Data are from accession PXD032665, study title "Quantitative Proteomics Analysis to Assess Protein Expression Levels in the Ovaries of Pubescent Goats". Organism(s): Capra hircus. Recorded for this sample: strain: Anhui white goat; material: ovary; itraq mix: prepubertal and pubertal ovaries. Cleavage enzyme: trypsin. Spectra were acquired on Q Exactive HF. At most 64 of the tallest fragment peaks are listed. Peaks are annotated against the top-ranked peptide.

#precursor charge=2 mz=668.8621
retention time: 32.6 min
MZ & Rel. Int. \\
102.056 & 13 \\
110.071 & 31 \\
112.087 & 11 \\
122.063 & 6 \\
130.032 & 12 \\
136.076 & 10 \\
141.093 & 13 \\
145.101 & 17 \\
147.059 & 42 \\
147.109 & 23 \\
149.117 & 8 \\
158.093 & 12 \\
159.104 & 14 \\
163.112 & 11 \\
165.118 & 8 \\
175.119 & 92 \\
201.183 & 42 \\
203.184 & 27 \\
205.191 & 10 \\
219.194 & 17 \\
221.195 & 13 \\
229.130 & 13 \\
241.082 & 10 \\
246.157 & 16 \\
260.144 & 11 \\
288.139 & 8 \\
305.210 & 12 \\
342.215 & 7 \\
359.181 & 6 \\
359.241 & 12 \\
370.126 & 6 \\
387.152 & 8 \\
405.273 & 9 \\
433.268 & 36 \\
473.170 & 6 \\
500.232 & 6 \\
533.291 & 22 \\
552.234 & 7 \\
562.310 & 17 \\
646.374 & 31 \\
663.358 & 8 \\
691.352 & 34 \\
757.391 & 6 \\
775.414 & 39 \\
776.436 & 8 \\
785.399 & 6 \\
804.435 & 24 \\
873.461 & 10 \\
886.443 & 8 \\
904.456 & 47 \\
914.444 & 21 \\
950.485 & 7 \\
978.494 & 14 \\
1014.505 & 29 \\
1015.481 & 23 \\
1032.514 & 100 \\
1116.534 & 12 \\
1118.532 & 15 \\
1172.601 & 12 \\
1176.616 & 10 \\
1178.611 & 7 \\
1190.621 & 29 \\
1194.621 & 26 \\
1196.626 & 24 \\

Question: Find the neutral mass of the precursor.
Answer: Applying (m/z − 1.00728) × 2 yields 1335.710 Da.

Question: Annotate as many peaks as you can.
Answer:
* 175.12 = y1
* 904.46 = y7
* 775.41 = y6
* 433.27 = b1
* 691.35 = b3
* 646.37 = y5
* 804.44 = b4
* 533.29 = y4
* 562.31 = b2
* 246.16 = y2
* 978.49 = b5
* 229.13 = y2-NH3
* 102.06 = Imm-E
* 359.24 = y3
* 158.09 = y1-NH3
* 305.21 = cleaved tag
* 112.09 = Imm-R-NH3
* 405.27 = a1
* 663.36 = a3
* 886.44 = y7-H2O
* 342.22 = y3-NH3
* 757.39 = y6-H2O

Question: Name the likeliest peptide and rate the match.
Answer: [iTRAQ8plex]-QEELC[Propionamide]LAR, probability 90%